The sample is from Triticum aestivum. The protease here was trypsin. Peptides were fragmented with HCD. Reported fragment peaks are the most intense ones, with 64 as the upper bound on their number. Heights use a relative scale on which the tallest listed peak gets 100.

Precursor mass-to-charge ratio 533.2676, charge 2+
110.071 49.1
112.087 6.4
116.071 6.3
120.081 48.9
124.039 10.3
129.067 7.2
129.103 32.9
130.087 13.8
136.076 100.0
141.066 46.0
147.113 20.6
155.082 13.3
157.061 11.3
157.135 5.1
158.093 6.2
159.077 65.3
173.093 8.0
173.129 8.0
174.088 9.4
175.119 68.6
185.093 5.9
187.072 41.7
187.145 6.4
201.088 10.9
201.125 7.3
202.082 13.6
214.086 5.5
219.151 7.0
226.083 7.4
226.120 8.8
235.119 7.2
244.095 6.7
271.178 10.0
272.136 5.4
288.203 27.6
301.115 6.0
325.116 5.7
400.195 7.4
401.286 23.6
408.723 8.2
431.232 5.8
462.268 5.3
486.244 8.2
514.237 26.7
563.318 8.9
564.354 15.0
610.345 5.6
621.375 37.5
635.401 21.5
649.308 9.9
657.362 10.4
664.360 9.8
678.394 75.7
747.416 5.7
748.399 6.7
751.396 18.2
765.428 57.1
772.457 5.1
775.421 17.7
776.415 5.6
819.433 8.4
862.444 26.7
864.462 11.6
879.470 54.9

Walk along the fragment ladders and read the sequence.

The precursor's neutral mass is 1064.521 Da, given m/z 533.2676 and charge 2+.

Start at 19.018 (water plus a proton) and follow the y series from the C-terminus:
y1 175.119: +156.101 = R
y2 288.203: +113.084 = L/I
y3 401.286: +113.083 = L/I
y4 564.354: +163.068 = Y
y5 621.375: +57.021 = G
y6 678.394: +57.019 = G
y7 765.428: +87.034 = S
y8 879.470: +114.042 = N
Subtract the last y ion from the whole peptide (MH+): 186.06 = perhaps A + D, or E + G (order unknown)

b ions read from the N-terminal end; the starting point is a proton (1.007):
b ion 187.072: +186.065 = perhaps W, or A + D, or E + G (order unknown)
b ion 301.115: +114.043 = N

Combined: {186.065}NSGGYLLR. These steps give only the mass of each gap. Any L could be I.

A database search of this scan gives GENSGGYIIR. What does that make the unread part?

GE weighs 186.064, for the gap of 186.065.
The peptide's calculated mass is 1064.525 Da.

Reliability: confident, 99%
Fragment ions: 136.076: imm Y, 678.394: y6, 175.119: y1, 159.077: a2, 765.428: y7, 879.470: y8, 187.072: b2, 621.375: y5, 288.203: y2, 862.444: y8-NH3, 401.286: y3, 564.354: y4, 202.082: internal-NS, 271.178: y2-NH3, 174.088: internal-NS-CO, 226.083: internal-EN-H2O, 244.095: internal-EN, 748.399: y7-NH3, 112.087: imm R-NH3, 158.093: y1-NH3, 301.115: b3, 431.232: y8-H2O^2, 747.416: y7-H2O
Another precursor seems to contribute: EALSTTISSR [z=2] - 201.088: b2, 462.268: y4, 563.318: y5, 664.360: y6, 751.396: y7